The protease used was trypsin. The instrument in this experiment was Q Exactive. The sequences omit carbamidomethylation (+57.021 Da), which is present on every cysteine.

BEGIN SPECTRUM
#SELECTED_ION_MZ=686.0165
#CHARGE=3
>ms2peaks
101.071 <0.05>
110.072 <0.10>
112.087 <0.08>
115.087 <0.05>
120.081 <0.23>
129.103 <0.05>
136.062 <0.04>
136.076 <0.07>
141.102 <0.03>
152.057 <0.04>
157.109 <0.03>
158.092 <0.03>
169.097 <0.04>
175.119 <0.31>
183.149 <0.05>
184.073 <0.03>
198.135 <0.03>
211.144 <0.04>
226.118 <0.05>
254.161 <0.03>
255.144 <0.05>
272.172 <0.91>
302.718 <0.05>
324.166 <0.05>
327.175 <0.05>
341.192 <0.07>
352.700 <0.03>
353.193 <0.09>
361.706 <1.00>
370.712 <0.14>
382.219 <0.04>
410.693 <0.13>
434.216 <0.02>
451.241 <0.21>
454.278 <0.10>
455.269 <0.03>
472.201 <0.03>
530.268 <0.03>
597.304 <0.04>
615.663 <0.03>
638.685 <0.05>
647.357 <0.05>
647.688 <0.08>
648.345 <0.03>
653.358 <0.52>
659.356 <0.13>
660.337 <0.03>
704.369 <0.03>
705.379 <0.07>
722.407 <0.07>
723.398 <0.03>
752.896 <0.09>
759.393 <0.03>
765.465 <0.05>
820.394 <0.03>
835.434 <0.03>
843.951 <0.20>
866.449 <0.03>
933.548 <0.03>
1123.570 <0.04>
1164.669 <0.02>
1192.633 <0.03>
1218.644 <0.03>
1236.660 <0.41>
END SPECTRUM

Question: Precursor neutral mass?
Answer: 2055.028 Da, from (m/z − 1.00728) × 3.

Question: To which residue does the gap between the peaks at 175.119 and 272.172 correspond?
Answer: Peak-to-peak difference 97.053; matches proline (P), residue mass 97.053.

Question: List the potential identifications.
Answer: IPSRPITPATSDPQRS(ph)PR [0.99]

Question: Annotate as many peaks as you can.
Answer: y1+ at 175.119; y2+ at 272.172; y6++ at 410.693; b2+ at 211.144; b4+ at 454.278; b7+ at 765.465; b9+ at 933.548; b12+ at 1236.660; y1-H2O+ at 157.109; y1-NH3+ at 158.092; y2-H2O+ at 254.161; y2-NH3+ at 255.144; y3-H3PO4+ at 341.192; y6-H3PO4+ at 722.407; y6-H3PO4++ at 361.706; y11-H3PO4++ at 597.304; y13-H3PO4++ at 704.369; y14-H3PO4++ at 752.896; b12-H2O+ at 1218.644; b16-H3PO4++ at 843.951; a2+ at 183.149; prec-H3PO4+++ at 653.358; PA-CO internal at 141.102; PA internal at 169.097; PQ internal at 226.118; PQR internal at 382.219; PATSD internal at 472.201; imm Q at 101.071; imm R-NH3 at 112.087

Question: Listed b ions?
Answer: b2, b4, b7, b9 and b12.

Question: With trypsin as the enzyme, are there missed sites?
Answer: No cut occurred after R15, so the count is 1.

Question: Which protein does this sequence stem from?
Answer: Inositol polyphosphate phosphatase (NCU03792, Q1K7H6), residues 165 to 182.

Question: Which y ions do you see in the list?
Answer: y1, y2 and y6.